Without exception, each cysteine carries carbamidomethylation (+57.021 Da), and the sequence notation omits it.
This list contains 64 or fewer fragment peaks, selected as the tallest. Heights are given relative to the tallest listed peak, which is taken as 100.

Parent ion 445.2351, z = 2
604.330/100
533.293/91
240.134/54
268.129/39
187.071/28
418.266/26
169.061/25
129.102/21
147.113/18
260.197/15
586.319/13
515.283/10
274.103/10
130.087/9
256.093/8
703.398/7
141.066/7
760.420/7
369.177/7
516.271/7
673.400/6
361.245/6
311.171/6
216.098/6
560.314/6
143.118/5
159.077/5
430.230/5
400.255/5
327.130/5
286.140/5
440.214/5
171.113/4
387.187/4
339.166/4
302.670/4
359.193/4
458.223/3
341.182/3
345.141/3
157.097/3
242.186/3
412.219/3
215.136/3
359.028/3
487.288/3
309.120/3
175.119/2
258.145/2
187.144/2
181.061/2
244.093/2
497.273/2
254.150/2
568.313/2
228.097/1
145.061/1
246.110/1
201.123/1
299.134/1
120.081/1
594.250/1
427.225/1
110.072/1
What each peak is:
y1	147.113
y2	260.197
y3	361.245
y4	418.266
y5	533.293
y6	604.330
y6++	302.670
y7	703.398
y8	760.420
b2	187.071
b3	286.140
y1-H2O	129.102
y1-NH3	130.087
y2-H2O	242.186
y4-H2O	400.255
y4-NH3++	201.123
y5-H2O	515.283
y5-NH3	516.271
y6-H2O	586.319
b2-H2O	169.061
b3-H2O	268.129
b4-H2O	339.166
a2	159.077
a3	258.145
internal VA-CO	143.118
internal GV	157.097
internal VA	171.113
internal AN[Deamidated]G	244.093
internal N[Deamidated]GT-H2O	256.093
internal N[Deamidated]GT	274.103
internal AN[Deamidated]GT	345.141
internal N[Deamidated]GTL	387.187
Peptide: EGVAN[Deamidated]GTLK (prob. 99%)
Mods: deamidation on N5
Molecular formula: C37H64N10O15
Calculated monoisotopic mass: 888.4553 Da
Backbone bonds with an ion: 8 of 8
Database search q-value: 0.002
Protein: Carbonic anhydrase (LOC100834303, A0A0Q3GCH7)
Measured neutral mass: 888.456 Da

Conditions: The sample under study is from Brachypodium distachyon. The sample: material: leaf; health: healthy; extract: co-immunoprecipitation eluate, in-gel trypsin digest. The protease used was trypsin. Instrument used: Q Exactive HF. Fragmentation used: HCD.